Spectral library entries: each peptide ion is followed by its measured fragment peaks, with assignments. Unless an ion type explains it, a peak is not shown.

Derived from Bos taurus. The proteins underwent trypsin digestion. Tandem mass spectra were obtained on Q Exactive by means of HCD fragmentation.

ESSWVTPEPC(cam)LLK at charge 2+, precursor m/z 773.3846
147.113, 0.10 "y1+"
159.092, 0.26 "immonium W"
201.123, 0.06 "VT internal"
246.125, 0.08 "SW-CO internal"
274.119, 0.20 "SW internal"
286.104, 0.14 "b3-H2O+"
304.115, 0.11 "b3+"
462.200, 0.10 "a4+"
472.183, 0.25 "b4-H2O+"
490.195, 0.09 "b4+"
571.253, 0.07 "b5-H2O+"
630.365, 0.46 "y5+"
672.301, 0.08 "b6-H2O+"
710.351, 0.07 "PEPC(cam)LL internal"
856.460, 0.91 "y7+"
957.509, 1.00 "y8+"
1056.577, 0.38 "y9+"
1242.657, 0.07 "y10+"
Est. probability: 99%